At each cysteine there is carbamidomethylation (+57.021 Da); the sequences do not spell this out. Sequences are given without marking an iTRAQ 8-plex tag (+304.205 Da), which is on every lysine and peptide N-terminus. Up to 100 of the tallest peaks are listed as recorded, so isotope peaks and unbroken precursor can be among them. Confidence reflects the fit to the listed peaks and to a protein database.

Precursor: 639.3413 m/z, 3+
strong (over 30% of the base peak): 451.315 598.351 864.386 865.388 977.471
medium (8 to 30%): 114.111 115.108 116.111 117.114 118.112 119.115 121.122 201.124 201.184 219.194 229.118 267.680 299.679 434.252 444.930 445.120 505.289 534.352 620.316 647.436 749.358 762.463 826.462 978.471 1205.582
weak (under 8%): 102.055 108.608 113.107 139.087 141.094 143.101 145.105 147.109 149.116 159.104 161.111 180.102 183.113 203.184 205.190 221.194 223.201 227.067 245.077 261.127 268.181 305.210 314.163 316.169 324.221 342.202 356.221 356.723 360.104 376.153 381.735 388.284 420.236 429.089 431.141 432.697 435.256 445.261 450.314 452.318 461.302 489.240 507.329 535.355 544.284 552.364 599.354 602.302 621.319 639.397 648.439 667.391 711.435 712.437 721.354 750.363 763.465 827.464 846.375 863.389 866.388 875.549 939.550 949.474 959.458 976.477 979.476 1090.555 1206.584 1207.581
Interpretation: EADEDLLDIM(ox)K (very strong)
Mods: oxidation on M10
Molecular formula: C68[13C]14H138N18[15N]2O29S
Calculated mass: 1915.0070 Da
Bonds covered: 10 of 10
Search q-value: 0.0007
Neutral mass: 1915.002 Da
Order taken from the database: none
Marked peaks: {"451.315": "y1", "598.351": "y2", "299.679": "y2++", "711.435": "y3", "356.221": "y3++", "826.462": "y4", "939.550": "y5", "434.252": "b1", "505.289": "b2", "620.316": "b3", "749.358": "b4", "864.386": "b5", "977.471": "b6", "1090.555": "b7", "1205.582": "b8", "534.352": "y2-CH4SO", "267.680": "y2-CH4SO++", "647.436": "y3-CH4SO", "324.221": "y3-CH4SO++", "762.463": "y4-CH4SO", "875.549": "y5-CH4SO", "602.302": "b3-H2O", "846.375": "b5-H2O", "959.458": "b6-H2O", "721.354": "a4", "949.474": "a6", "201.124": "int. DL-CO", "227.067": "int. DE-H2O", "229.118": "int. DL", "245.077": "int. DE", "261.127": "int. IM(ox)", "342.202": "int. DLL", "360.104": "int. DED", "376.153": "int. DIM(ox)", "431.141": "int. ADED", "489.240": "int. LDIM(ox)", "102.055": "immonium E", "305.210": "whole tag", "113.107": "tag reporter", "114.111": "tag reporter", "115.108": "tag reporter", "116.111": "tag reporter", "117.114": "tag reporter", "118.112": "tag reporter", "119.115": "tag reporter", "121.122": "tag reporter", "268.181": "y2-CH4SO++ M+1", "356.723": "y3++ M+1", "435.256": "b1 M+1", "452.318": "y1 M+1", "535.355": "y2-CH4SO M+1", "599.354": "y2 M+1", "621.319": "b3 M+1", "648.439": "y3-CH4SO M+1", "712.437": "y3 M+1", "750.363": "b4 M+1", "763.465": "y4-CH4SO M+1", "827.464": "y4 M+1", "865.388": "b5 M+1", "866.388": "b5 M+2", "978.471": "b6 M+1", "979.476": "b6 M+2", "1206.584": "b8 M+1", "1207.581": "b8 M+2"}

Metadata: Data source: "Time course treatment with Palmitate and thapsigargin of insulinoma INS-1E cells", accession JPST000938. Sample from Rattus rattus. Conditions of this sample: material: INS-1E insulinoma cells; strain: INS-1E. Proteins were proteolysed with trypsin. Fragmentation: HCD; instrument: LTQ Orbitrap Velos.